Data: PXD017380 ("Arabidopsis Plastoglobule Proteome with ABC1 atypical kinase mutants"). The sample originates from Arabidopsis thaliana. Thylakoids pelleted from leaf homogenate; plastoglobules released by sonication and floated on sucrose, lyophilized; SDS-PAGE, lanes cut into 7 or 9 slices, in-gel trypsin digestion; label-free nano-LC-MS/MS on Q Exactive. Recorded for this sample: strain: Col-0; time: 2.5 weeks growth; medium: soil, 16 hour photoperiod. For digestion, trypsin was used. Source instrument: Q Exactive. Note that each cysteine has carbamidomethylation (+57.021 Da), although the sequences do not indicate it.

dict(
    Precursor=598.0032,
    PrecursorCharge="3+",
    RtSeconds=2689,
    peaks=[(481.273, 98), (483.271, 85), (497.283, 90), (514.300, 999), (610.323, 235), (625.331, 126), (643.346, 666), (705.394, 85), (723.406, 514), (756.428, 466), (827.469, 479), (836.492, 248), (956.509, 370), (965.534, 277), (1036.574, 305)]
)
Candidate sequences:
1. (pyro)-QLKQELLEAIEPLER [almost certain]
Formula: C80H134N20O26 | Calculated monoisotopic mass: 1790.9778 Da | Mass error: +5.5 ppm | Matched intensity: 96% | Cleavages seen: 7 of 14 | Order not shown by the fragments: Q1-E5, P12-R15
Assignments:
mz,ion
514.300,y4
643.346,y5
756.428,y6
827.469,y7
956.509,y8
610.323,b5
723.406,b6
836.492,b7
965.534,b8
483.271,b8²⁺
1036.574,b9
625.331,y5-H2O
705.394,b6-H2O